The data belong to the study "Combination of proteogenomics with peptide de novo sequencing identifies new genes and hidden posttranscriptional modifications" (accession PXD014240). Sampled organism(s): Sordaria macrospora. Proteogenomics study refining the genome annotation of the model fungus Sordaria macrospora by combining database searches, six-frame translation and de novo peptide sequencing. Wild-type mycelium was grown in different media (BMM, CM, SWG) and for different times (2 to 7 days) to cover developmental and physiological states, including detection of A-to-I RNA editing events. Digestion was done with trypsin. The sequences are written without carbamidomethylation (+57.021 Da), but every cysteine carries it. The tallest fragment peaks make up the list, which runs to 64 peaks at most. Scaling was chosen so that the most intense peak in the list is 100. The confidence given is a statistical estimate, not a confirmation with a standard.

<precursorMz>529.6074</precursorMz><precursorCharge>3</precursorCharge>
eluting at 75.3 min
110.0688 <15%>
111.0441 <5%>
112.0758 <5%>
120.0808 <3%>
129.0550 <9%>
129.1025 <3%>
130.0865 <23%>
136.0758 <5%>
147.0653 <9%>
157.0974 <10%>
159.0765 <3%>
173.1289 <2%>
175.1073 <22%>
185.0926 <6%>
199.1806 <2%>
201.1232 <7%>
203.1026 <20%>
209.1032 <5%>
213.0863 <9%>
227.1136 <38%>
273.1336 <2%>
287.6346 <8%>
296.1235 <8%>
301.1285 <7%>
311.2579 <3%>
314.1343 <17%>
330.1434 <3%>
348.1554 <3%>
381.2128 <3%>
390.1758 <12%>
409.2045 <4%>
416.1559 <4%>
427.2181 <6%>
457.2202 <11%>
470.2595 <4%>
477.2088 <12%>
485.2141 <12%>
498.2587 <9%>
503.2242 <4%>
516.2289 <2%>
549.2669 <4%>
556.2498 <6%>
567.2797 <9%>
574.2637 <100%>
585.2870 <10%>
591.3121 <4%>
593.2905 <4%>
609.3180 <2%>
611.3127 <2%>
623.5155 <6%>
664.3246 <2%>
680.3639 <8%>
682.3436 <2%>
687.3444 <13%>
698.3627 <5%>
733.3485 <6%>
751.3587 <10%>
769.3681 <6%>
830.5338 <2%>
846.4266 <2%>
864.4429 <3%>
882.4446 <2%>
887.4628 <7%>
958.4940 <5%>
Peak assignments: imm(Y) at 136.08, int AS at 159.08, int SL-CO at 173.13, a(2) at 175.11, b(2)-H2O at 185.09, int SL at 201.12, b(2) at 203.10, y(2)-H2O at 209.10, int PD at 213.09, y(2) at 227.11, int YH-CO at 273.13, y(5)++ at 287.63, int TPD-H2O at 296.12, int YH at 301.13, int TPD at 314.13, int PSY-H2O at 330.14, int PSY at 348.16, y(3) at 390.18, int PDTL at 427.22, y(4) at 477.21, int PSYH at 485.21, int PDTLA at 498.26, b(5) at 516.23, y(5)-H2O at 556.25, y(5) at 574.26, int PDTLAS at 585.29, b(7)-H2O at 682.34, y(6) at 687.34, b(8)-H2O at 769.37, y(8) at 887.46, y(9) at 958.49
Call: TTPDTLASLLPSYHA [0.99]
Modified residues: none
Calculated mass: 1585.7988 Da
Mass error: +1.0 ppm
Explained intensity: 66%
Backbone bonds with an ion: 9 of 14
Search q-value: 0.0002
Observed mass: 1585.800 Da
Residues the ladder does not order: P3-T5, S8-L9, H14-A15